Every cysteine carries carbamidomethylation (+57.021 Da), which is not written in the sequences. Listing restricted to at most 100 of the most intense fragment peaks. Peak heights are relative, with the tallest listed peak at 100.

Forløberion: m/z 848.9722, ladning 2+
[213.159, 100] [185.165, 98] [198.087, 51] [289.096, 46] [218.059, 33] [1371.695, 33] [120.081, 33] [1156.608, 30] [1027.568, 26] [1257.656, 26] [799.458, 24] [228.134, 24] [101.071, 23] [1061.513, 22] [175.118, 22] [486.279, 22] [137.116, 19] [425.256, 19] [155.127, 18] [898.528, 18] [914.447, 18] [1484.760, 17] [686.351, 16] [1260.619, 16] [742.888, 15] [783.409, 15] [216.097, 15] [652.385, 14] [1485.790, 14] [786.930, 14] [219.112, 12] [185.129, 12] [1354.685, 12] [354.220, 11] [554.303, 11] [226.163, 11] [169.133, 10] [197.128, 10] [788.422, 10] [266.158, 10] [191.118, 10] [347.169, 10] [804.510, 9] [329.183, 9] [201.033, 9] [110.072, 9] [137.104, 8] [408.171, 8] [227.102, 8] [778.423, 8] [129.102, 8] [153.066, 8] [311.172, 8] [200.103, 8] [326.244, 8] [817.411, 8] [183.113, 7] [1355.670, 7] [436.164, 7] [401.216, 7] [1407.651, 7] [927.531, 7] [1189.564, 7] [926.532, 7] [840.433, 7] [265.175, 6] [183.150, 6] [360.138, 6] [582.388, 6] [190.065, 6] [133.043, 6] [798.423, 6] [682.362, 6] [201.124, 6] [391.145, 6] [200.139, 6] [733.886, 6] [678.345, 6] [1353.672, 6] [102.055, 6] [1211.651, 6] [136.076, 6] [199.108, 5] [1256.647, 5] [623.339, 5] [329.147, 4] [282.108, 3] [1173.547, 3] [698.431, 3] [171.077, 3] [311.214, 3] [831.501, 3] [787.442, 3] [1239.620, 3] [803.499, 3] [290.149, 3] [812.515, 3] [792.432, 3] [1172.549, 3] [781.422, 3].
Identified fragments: 102.055 E immonium, 120.081 F immonium, 136.076 Y immonium, 137.116 y1-H2O, 155.127 y1, 185.165 a2, 198.087 int(NT-H2O), 200.139 int(IN-CO), 213.159 b2, 216.097 int(NT), 226.163 y2, 228.134 int(IN), 311.172 int(INT-H2O), 326.244 b3, 329.183 int(INT), 360.138 int(TEE), 486.279 y4, 652.385 y5, 686.351 y11^2, 733.886 y12-H2O^2, 742.888 y12^2, 792.432 y13^2, 799.458 y6, 898.528 y7, 1027.568 y8, 1156.608 y9, 1211.651 b10, 1257.656 y10, 1353.672 y11-H2O, 1354.685 y11-NH3, 1371.695 y11, 1484.760 y12
Assignment: LVINTEEVFR(+10)PYAK(+8) (0.99)
Chemical formula: C66[13C]12H123N13[15N]6O22
Calculated mass: 1695.9315 Da
Intensity explained: 52%
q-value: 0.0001
Protein: DNA-dependent protein kinase catalytic subunit (PRKDC, P78527)
Residues: 2149-2162
Species: Homo sapiens
Order taken from the database: P11-Y12

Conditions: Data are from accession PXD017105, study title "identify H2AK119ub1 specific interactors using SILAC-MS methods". Biological source: Homo sapiens. Sample details: strain: HEK293T; material: nuclear extract pull-down; extract: mononucleosome pull-down, in-gel digest; bait: H2AK119ub1 mononucleosome and unmodified H2A mononucleosome mixed. Proteins were cut into peptides with trypsin. MS2 spectra: HCD, acquired on Q Exactive.